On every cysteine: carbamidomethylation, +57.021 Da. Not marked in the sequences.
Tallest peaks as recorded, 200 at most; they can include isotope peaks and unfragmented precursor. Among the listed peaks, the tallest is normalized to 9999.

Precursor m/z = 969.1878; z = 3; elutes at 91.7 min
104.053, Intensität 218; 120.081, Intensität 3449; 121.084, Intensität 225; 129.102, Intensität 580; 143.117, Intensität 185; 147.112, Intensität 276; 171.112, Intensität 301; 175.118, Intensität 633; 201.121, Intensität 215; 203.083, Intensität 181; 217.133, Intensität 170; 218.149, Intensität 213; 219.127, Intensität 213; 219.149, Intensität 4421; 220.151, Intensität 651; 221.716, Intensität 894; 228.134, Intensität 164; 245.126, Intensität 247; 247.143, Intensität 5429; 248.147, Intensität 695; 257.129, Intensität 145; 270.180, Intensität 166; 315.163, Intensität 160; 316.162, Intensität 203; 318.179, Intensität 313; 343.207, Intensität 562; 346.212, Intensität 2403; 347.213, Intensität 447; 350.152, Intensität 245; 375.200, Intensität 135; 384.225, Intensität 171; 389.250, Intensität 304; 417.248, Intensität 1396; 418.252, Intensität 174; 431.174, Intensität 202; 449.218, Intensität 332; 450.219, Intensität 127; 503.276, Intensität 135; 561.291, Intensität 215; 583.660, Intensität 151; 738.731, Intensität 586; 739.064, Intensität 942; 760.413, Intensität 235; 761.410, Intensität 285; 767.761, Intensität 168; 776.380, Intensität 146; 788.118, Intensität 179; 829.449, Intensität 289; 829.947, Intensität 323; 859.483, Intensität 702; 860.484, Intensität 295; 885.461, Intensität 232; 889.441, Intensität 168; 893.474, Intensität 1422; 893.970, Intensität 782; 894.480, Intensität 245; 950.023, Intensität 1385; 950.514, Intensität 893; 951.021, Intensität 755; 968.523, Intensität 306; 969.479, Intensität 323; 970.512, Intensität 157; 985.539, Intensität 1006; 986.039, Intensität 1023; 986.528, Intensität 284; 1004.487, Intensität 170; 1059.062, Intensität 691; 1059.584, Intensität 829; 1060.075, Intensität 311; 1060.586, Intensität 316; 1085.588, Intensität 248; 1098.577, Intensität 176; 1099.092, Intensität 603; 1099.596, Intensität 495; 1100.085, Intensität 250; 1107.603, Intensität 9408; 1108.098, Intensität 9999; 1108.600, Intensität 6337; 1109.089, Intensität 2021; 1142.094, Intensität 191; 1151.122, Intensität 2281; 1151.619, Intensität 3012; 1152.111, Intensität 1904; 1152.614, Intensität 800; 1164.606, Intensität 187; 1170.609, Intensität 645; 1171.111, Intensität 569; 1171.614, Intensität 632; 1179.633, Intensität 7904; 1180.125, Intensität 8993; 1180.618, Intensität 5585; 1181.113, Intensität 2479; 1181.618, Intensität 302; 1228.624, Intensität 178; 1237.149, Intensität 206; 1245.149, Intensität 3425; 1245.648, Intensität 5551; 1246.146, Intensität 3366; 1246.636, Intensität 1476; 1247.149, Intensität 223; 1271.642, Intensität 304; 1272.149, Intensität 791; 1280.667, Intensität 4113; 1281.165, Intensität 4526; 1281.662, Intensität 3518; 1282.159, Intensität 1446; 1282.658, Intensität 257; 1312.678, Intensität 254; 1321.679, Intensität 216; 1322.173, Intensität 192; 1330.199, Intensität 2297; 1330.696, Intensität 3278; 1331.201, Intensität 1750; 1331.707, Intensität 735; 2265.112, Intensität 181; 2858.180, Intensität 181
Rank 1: FVVAMGSPFALQNTITSGIVSSAQRPAR [0.90]
Modifications: none; Molecular formula: C128H209N37O38S; Error: +4.7 ppm; Backbone bonds with an ion: 13 of 27; Protein's organism: Homo sapiens; Neutral mass: 2904.542 Da; Stretches of unproven order: F1-V2, N13-R25, P26-A27
Interpreted peaks:
imm M: 104.053
imm F: 120.081
imm F 13C: 121.084
internal VA-CO: 143.117
internal VA: 171.112
y1: 175.118
internal AM: 203.083
internal PF-CO: 217.133
a2: 219.149
a2 13C: 220.151
internal PF: 245.126
b2: 247.143
b2 13C: 248.147
internal VVA: 270.180
internal PFA: 316.162
y3: 343.207
b3: 346.212
b3 13C: 347.213
b4: 417.248
b4 13C: 418.252
y16++: 829.449
y16++ 13C: 829.947
y17++: 893.474
y17++ 13C: 893.970
y17++ 13C2: 894.480
y18++: 950.023
y19++: 985.539
y19++ 13C: 986.039
y20++: 1059.062
y21-NH3++: 1099.092
y21-NH3++ 13C: 1099.596
y21++: 1107.603
y21++ 13C: 1108.098
y21++ 13C2: 1108.600
y22++: 1151.122
y22++ 13C: 1151.619
y22++ 13C2: 1152.111
y22++ 13C3: 1152.614
y23-H2O++: 1170.609
y23-H2O++ 13C: 1171.111
y23-H2O++ 13C2: 1171.614
y23++: 1179.633
y23++ 13C: 1180.125
y23++ 13C2: 1180.618
y23++ 13C3: 1181.113
y24++: 1245.149
y24++ 13C: 1245.648
y24++ 13C2: 1246.146
y25-NH3++: 1272.149
y25++: 1280.667
y25++ 13C: 1281.165
y25++ 13C2: 1281.662
y25++ 13C3: 1282.159
y13-NH3: 1312.678
b26-H2O++: 1321.679
b26-H2O++ 13C: 1322.173
y26++: 1330.199
y26++ 13C: 1330.696
y26++ 13C2: 1331.201
y26++ 13C3: 1331.707

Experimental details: This one is from Homo sapiens. Tandem mass spectra were obtained by HCD.